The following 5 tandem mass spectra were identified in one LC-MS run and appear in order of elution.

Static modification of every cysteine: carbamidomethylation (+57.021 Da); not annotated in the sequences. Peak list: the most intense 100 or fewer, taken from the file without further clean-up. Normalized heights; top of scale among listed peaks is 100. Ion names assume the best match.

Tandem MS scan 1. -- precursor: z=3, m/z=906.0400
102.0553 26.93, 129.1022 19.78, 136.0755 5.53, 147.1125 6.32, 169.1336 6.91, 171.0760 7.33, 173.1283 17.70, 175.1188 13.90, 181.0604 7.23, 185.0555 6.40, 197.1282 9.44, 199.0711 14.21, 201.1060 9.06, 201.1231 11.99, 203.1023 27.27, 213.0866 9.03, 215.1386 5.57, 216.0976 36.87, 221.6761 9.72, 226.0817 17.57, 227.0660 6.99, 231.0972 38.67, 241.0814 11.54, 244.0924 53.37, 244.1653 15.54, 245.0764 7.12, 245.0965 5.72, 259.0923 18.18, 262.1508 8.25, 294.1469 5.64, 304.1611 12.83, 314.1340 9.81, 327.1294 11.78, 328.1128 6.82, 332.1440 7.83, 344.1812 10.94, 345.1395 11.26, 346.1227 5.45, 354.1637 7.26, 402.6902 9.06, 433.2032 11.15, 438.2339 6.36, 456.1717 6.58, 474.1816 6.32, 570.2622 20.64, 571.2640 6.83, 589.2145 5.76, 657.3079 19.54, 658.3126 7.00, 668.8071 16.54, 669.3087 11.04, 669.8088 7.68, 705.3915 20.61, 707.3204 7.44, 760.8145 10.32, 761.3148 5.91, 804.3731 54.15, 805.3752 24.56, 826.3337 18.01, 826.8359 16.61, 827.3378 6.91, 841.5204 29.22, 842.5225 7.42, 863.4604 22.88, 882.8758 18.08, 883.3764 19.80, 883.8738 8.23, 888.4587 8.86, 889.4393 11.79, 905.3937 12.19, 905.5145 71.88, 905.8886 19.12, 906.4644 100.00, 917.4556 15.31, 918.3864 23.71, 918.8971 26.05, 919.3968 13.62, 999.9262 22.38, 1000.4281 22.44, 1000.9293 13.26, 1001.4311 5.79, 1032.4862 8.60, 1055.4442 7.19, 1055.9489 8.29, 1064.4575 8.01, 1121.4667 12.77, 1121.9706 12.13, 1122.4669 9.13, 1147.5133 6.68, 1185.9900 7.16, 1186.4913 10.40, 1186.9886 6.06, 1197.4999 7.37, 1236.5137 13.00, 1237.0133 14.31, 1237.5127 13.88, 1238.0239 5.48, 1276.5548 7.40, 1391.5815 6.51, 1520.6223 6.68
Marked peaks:
  175.1188 y1 +R
  304.1611 y2 +E
  433.2032 y3 +E
  570.2622 y4 +H
  707.3204 y5 +H
  354.1637 y5²⁺
  804.3731 y6 +P
  402.6902 y6²⁺
  917.4556 y7 +L
  1032.4862 y8 +D
  1147.5133 y9 +D
  1276.5548 y10 +E
  1391.5815 y11 +D
  1520.6223 y12 +E
  760.8145 y12²⁺
  826.3337 y13²⁺ +M
  882.8758 y14²⁺ +L
  918.3864 y15²⁺ +A
  999.9262 y16²⁺ +Y
  1121.4667 y18²⁺ +DQ
  1185.9900 y19²⁺ +E
  1236.5137 y20²⁺ +T
  244.0924 b2 +NE
  345.1395 b3 +T
  474.1816 b4 +E
  589.2145 b5 +D
  1064.4575 b9
  1055.4442 y17-NH3²⁺
  226.0817 b2-H2O
  227.0660 b2-NH3
  327.1294 b3-H2O
  328.1128 b3-NH3
  456.1717 b4-H2O
  216.0976 a2
  203.1023 internal-ET-CO
  213.0866 internal-ET-H2O
  231.0972 internal-ET
  241.0814 internal-EE-H2O
  245.0764 internal-ED
  259.0923 internal-EE
  346.1227 internal-TED
  102.0553 E immonium
  136.0755 Y immonium
  245.0965 b2 iso1
  571.2640 y4 iso1
  761.3148 y12²⁺ iso1
  805.3752 y6 iso1
  826.8359 y13²⁺ iso1
  827.3378 y13²⁺ iso2
  883.3764 y14²⁺ iso1
  883.8738 y14²⁺ iso2
  1000.4281 y16²⁺ iso1
  1000.9293 y16²⁺ iso2
  1001.4311 y16²⁺ iso3
  1055.9489 y17-NH3²⁺ iso1
  1121.9706 y18²⁺ iso1
  1122.4669 y18²⁺ iso2
  1186.4913 y19²⁺ iso1
  1186.9886 y19²⁺ iso2
  1237.0133 y20²⁺ iso1
  1237.5127 y20²⁺ iso2
  1238.0239 y20²⁺ iso3
Call: NETEDQYALMEDEDDLPHHEER isolated at M+1 - 90%
Molecular formula: C111H163N31O47S
Protein: Phosphatidylinositol 3-kinase regulatory subunit beta (PIK3R2, O00459)
Organism: Homo sapiens
Observed mass: 2715.098 Da (M+1 peak)

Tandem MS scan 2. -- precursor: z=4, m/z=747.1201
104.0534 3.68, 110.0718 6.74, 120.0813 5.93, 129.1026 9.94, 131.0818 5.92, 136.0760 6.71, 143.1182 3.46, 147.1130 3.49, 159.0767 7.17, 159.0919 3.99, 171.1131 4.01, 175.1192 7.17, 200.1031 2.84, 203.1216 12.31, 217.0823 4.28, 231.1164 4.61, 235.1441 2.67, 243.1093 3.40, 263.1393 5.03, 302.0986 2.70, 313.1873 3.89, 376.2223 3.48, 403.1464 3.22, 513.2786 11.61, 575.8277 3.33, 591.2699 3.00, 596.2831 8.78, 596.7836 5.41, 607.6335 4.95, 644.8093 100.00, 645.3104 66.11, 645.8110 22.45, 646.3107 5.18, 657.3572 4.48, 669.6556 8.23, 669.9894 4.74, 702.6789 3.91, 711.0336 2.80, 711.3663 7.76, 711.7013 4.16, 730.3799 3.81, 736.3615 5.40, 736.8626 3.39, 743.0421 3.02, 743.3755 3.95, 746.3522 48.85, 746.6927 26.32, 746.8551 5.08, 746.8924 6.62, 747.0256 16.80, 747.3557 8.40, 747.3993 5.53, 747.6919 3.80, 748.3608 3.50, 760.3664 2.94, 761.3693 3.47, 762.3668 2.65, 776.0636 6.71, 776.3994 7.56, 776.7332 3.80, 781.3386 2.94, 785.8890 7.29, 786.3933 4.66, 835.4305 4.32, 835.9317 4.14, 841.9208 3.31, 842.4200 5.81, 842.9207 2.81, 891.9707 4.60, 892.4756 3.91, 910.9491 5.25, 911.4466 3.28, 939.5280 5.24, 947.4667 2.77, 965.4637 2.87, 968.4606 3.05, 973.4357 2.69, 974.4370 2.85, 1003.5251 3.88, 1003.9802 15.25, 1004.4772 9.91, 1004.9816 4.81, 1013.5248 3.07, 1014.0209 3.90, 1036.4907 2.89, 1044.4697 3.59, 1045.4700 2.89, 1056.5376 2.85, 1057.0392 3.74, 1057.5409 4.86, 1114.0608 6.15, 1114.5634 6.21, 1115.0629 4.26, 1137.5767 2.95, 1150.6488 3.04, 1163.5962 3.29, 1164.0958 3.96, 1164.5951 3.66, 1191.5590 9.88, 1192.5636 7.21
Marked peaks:
  175.1192 y1 +R
  513.2786 y5
  1056.5376 y10
  736.3615 y14²⁺
  785.8890 y15²⁺ +V
  835.4305 y16²⁺ +V
  891.9707 y17²⁺ +L
  1013.5248 y19²⁺ +GW
  1114.0608 y21²⁺ +NS
  743.0421 y21³⁺
  1163.5962 y22²⁺ +V
  776.0636 y22³⁺
  159.0767 b2 +SA
  965.4637 b19²⁺
  200.1031 y4-NH3²⁺
  841.9208 b17-NH3²⁺
  131.0818 a2
  302.0986 internal-DAD
  313.1873 internal-VVN
  403.1464 internal-TDAD
  159.0919 W immonium
  736.8626 y14²⁺ iso1
  743.3755 y21³⁺ iso1
  776.3994 y22³⁺ iso1
  776.7332 y22³⁺ iso2
  786.3933 y15²⁺ iso1
  835.9317 y16²⁺ iso1
  842.4200 b17-NH3²⁺ iso1
  842.9207 b17-NH3²⁺ iso2
  892.4756 y17²⁺ iso1
  1014.0209 y19²⁺ iso1
  1114.5634 y21²⁺ iso1
  1115.0629 y21²⁺ iso2
  1164.0958 y22²⁺ iso1
  1164.5951 y22²⁺ iso2
Call: SATDADVVNSGWLVVGKDDVDNSKPGPSR - 99%
Molecular formula: C126H201N37O47
Protein: Golgi-specific brefeldin A-resistance guanine nucleotide exchange factor 1 (GBF1, Q92538)
Organism: Homo sapiens
Observed mass: 2984.451 Da

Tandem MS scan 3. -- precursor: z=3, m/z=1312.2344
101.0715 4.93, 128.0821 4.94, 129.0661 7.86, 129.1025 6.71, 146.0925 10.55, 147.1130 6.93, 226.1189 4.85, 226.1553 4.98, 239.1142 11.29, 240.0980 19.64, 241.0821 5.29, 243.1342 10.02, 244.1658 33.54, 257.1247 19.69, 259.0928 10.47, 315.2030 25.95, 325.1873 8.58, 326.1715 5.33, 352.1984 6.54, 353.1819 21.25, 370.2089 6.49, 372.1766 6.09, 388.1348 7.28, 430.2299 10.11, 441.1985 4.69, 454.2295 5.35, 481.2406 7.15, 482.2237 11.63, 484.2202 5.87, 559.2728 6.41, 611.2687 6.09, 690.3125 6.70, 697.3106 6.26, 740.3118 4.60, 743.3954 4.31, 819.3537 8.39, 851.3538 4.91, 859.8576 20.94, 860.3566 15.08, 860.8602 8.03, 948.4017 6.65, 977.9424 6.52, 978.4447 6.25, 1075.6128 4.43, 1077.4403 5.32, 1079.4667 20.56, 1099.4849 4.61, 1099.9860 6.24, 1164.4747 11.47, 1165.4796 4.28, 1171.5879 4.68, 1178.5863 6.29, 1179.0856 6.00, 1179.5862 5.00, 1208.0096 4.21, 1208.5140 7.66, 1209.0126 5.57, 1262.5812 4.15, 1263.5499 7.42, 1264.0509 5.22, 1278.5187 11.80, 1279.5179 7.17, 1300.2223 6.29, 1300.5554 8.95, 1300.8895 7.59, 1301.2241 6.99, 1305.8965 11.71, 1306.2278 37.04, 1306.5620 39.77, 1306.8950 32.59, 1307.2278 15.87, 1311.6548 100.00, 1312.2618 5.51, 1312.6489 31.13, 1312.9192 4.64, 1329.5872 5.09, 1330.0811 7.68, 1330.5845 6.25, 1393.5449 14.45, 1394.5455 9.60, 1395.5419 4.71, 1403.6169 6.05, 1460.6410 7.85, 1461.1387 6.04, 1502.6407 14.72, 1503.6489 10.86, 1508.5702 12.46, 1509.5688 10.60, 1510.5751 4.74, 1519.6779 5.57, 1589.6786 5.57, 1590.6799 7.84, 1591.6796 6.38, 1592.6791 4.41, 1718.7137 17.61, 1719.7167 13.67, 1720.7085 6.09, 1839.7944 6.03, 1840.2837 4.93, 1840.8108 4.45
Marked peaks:
  147.1130 y1 +K
  244.1658 y2 +P
  315.2030 y3 +A
  430.2299 y4 +D
  559.2728 y5 +E
  690.3125 y6 +M
  819.3537 y7 +E
  948.4017 y8 +E
  1077.4403 y9 +E
  1164.4747 y10 +S
  1278.5187 y11 +N
  1393.5449 y12 +D
  1508.5702 y13 +D
  1718.7137 y15 +PL
  859.8576 y15²⁺
  1208.0096 y21²⁺
  1329.5872 y23²⁺ +SR
  257.1247 b2 +QQ
  370.2089 b3 +L
  1519.6779 b12
  129.1025 y1-H2O
  226.1553 y2-H2O
  851.3538 y15-NH3²⁺
  239.1142 b2-H2O
  240.0980 b2-NH3
  352.1984 b3-H2O
  353.1819 b3-NH3
  481.2406 b4-H2O
  482.2237 b4-NH3
  611.2687 b5-NH3
  740.3118 b6-NH3
  1502.6407 b12-NH3
  977.9424 b16-H2O²⁺
  1099.4849 b18-H2O²⁺
  101.0715 a1
  1305.8965 precursor-H2O³⁺
  1306.2278 precursor-NH3³⁺
  226.1189 internal-PQ
  241.0821 internal-EE-H2O
  243.1342 internal-LE
  259.0928 internal-EE
  325.1873 internal-NPL
  326.1715 internal-PLD
  372.1766 internal-LEE
  388.1348 internal-EEE
  441.1985 internal-PLDD
  454.2295 internal-PQID
  860.3566 y15²⁺ iso1
  860.8602 y15²⁺ iso2
  978.4447 b16-H2O²⁺ iso1
  1099.9860 b18-H2O²⁺ iso1
  1165.4796 y10 iso1
  1208.5140 y21²⁺ iso1
  1209.0126 y21²⁺ iso2
  1279.5179 y11 iso1
  1306.5620 precursor-NH3³⁺ iso1
  1306.8950 precursor-NH3³⁺ iso2
  1307.2278 precursor-NH3³⁺ iso3
  1330.0811 y23²⁺ iso1
  1330.5845 y23²⁺ iso2
  1394.5455 y12 iso1
  1395.5419 y12 iso2
  1503.6489 b12-NH3 iso1
  1509.5688 y13 iso1
  1510.5751 y13 iso2
  1719.7167 y15 iso1
  1720.7085 y15 iso2
Call: QQLEEEEENFSRPQIDENPLDDNSEEEMEDAPK isolated at M+1 - 90%
Molecular formula: C161H245N43O70S
Protein: DnaJ homolog subfamily C member 21 (DNAJC21, Q5F1R6)
Organism: Homo sapiens
Observed mass: 3933.681 Da (M+1 peak)

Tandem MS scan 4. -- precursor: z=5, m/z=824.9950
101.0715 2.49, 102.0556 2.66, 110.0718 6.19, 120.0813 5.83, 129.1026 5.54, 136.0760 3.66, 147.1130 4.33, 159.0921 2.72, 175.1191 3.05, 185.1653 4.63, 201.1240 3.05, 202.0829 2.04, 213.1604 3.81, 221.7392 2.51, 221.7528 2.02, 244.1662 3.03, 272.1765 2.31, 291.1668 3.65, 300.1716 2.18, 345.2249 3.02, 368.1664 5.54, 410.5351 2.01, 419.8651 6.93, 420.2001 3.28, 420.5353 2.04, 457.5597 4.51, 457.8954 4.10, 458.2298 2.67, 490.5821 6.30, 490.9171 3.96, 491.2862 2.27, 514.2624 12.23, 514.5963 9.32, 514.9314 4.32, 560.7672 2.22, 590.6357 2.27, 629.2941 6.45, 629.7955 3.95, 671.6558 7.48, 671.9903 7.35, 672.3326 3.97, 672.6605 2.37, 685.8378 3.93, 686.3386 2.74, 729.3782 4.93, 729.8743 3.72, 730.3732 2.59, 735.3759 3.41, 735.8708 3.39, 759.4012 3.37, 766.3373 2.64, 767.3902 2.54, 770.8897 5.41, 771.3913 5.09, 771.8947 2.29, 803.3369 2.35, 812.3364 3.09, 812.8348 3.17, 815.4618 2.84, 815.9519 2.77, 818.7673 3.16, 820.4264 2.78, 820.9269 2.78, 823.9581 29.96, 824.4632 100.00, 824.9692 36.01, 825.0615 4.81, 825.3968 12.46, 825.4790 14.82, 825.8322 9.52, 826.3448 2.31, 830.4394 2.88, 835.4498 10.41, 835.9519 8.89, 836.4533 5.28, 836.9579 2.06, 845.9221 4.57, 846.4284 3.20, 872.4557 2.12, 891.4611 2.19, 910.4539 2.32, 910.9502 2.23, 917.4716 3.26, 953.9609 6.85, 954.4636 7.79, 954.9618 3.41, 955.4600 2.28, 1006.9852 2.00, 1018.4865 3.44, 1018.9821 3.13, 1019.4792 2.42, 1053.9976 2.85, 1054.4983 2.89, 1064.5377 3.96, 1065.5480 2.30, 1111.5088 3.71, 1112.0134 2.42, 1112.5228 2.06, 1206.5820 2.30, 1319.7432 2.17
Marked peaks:
  147.1130 y1 +K
  291.1668 y3 +SG
  491.2862 y5 +SI
  845.9221 y15²⁺
  910.4539 y16²⁺ +E
  953.9609 y17²⁺ +S
  1018.4865 y18²⁺ +E
  1053.9976 y19²⁺ +A
  1111.5088 y20²⁺ +D
  129.1026 y1-H2O
  101.0715 Q immonium
  102.0556 E immonium
  110.0718 H immonium
  846.4284 y15²⁺ iso1
  910.9502 y16²⁺ iso1
  954.4636 y17²⁺ iso1
  954.9618 y17²⁺ iso2
  955.4600 y17²⁺ iso3
  1018.9821 y18²⁺ iso1
  1019.4792 y18²⁺ iso2
  1054.4983 y19²⁺ iso1
  1112.0134 y20²⁺ iso1
  1112.5228 y20²⁺ iso2
Call: [+42.0106]-CGSGPVHISGQHLVAVEEDAESEDEEEEDVKLLSISGK - 90%
Molecular formula: C172H274N46O69S
Protein: Nucleophosmin (NPM1, P06748)
Organism: Homo sapiens
Observed mass: 4119.939 Da

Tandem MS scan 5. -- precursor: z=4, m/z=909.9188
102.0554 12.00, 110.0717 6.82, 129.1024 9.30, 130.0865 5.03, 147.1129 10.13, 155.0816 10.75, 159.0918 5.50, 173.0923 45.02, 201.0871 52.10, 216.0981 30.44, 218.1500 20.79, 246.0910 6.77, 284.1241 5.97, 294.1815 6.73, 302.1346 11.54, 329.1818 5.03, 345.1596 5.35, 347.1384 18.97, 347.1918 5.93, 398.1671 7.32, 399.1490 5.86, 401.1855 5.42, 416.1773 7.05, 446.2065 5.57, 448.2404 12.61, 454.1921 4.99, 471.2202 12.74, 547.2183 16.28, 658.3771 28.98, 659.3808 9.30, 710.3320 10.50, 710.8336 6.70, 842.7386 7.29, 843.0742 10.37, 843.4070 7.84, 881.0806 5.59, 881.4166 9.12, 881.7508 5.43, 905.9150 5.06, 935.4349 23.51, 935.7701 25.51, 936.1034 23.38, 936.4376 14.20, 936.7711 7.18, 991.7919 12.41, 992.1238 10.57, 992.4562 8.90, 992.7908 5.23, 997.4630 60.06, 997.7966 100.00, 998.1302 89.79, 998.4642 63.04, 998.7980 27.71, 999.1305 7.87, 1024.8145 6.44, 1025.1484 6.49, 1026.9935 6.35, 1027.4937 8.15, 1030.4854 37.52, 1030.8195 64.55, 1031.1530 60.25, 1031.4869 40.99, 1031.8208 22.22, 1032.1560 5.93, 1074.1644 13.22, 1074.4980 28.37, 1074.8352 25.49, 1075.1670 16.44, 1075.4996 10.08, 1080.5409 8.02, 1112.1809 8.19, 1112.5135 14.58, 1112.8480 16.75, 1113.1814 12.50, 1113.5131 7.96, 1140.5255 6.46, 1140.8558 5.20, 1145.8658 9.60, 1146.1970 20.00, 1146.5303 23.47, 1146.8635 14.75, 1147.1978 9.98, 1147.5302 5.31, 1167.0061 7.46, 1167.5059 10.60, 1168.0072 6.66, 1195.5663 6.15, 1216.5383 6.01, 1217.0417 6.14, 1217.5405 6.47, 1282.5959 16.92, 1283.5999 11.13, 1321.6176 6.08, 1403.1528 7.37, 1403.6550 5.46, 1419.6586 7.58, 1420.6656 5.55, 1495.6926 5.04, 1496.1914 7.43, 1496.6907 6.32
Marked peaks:
  147.1129 y1 +K
  218.1500 y2 +A
  347.1918 y3 +E
  448.2404 y4 +T
  658.3771 y6 +PL
  1080.5409 y9 +YMQ
  1195.5663 y10 +D
  1282.5959 y11 +S
  1419.6586 y12 +H
  710.3320 y12²⁺
  1026.9935 y18²⁺
  842.7386 y21³⁺ +WMR
  881.0806 y22³⁺ +D
  935.4349 y23³⁺ +Y
  1495.6926 y24²⁺ +W
  997.4630 y24³⁺
  1030.4854 y25³⁺ +V
  1074.1644 y26³⁺ +M
  1112.1809 y27³⁺ +N
  1145.8658 y28³⁺ +T
  201.0871 b2 +AE
  302.1346 b3 +T
  416.1773 b4 +N
  547.2183 b5 +M
  129.1024 y1-H2O
  130.0865 y1-NH3
  329.1818 y3-H2O
  284.1241 b3-H2O
  398.1671 b4-H2O
  399.1490 b4-NH3
  173.0923 a2
  216.0981 internal-TN
  246.0910 internal-NM
  345.1596 internal-NMV
  347.1384 internal-TNM
  446.2065 internal-TNMV
  102.0554 E immonium
  110.0717 H immonium
  159.0918 W immonium
  659.3808 y6 iso1
  710.8336 y12²⁺ iso1
  843.0742 y21³⁺ iso1
  843.4070 y21³⁺ iso2
  881.4166 y22³⁺ iso1
  881.7508 y22³⁺ iso2
  935.7701 y23³⁺ iso1
  936.1034 y23³⁺ iso2
  936.4376 y23³⁺ iso3
  997.7966 y24³⁺ iso1
  998.1302 y24³⁺ iso2
  998.4642 y24³⁺ iso3
  1027.4937 y18²⁺ iso1
  1030.8195 y25³⁺ iso1
  1031.1530 y25³⁺ iso2
  1031.4869 y25³⁺ iso3
  1074.4980 y26³⁺ iso1
  1074.8352 y26³⁺ iso2
  1075.1670 y26³⁺ iso3
  1112.5135 y27³⁺ iso1
  1112.8480 y27³⁺ iso2
  1113.1814 y27³⁺ iso3
  1146.1970 y28³⁺ iso1
  1146.5303 y28³⁺ iso2
  1146.8635 y28³⁺ iso3
  1283.5999 y11 iso1
  1420.6656 y12 iso1
  1496.1914 y24²⁺ iso1
  1496.6907 y24²⁺ iso2
Call: AETNMVWYDWMRPSHAQLHSDYMQPLTEAK isolated at M+1 - 90%
Molecular formula: C161H235N43O48S3
Protein: Xaa-Pro aminopeptidase 3 (XPNPEP3, Q9NQH7)
Organism: Homo sapiens
Observed mass: 3635.646 Da (M+1 peak)

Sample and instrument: This one is from Homo sapiens. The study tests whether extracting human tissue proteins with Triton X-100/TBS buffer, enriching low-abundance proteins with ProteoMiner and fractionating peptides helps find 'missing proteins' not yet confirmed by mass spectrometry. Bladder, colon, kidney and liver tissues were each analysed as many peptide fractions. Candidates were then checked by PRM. Sample details: material: bladder tissue; method: LC-MS/MS, Q Exactive HF. Cleavage enzyme: trypsin. MS/MS fragmentation: HCD.